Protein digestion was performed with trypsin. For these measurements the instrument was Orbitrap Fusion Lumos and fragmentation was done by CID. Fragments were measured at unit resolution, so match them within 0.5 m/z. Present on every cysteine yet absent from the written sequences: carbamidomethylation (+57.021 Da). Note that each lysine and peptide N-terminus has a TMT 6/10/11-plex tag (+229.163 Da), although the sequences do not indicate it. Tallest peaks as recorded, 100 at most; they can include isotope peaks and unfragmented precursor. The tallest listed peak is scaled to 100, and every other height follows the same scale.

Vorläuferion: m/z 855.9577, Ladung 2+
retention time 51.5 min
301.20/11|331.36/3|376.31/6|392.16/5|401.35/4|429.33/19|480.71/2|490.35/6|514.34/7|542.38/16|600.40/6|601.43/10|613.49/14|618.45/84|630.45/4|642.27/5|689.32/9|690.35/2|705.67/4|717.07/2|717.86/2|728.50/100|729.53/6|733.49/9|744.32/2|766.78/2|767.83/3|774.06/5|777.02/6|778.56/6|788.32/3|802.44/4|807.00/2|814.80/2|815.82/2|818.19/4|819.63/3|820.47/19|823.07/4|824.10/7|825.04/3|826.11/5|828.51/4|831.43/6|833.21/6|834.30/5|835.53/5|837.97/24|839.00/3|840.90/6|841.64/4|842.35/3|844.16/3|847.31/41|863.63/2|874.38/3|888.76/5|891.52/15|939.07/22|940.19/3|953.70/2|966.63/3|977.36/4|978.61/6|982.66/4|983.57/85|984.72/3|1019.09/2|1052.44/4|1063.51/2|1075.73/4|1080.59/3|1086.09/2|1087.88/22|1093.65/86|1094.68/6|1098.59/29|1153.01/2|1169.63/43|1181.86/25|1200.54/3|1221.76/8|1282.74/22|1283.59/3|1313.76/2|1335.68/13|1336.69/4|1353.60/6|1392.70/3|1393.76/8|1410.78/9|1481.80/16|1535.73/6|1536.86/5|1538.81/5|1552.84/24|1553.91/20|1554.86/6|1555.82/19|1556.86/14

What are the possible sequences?
AQLADYSDQNK
Confidence in the match: 0.99

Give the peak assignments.
b1 at 301.20; y1 at 376.31; a2 at 401.35; b2 at 429.33; y2 at 490.35; a3 at 514.34; b3 at 542.38; y3-H2O at 600.40; y3-NH3 at 601.43; b4 at 613.49; y3 at 618.45; b5 at 728.50; b5 isotope at 729.53; y4 at 733.49; y5-H2O at 802.44; y5 at 820.47; parent-H2O^2 at 847.31; b6 at 891.52; y6-NH3 at 966.63; b7 at 978.61; y6 at 983.57; y6 isotope at 984.72; y7-H2O at 1080.59; b8 at 1093.65; b8 isotope at 1094.68; y7 at 1098.59; y8 at 1169.63; b9 at 1221.76; y9 at 1282.74; y9 isotope at 1283.59; b10 at 1335.68; b10 isotope at 1336.69; y10-H2O at 1392.70; y10-NH3 at 1393.76; y10 at 1410.78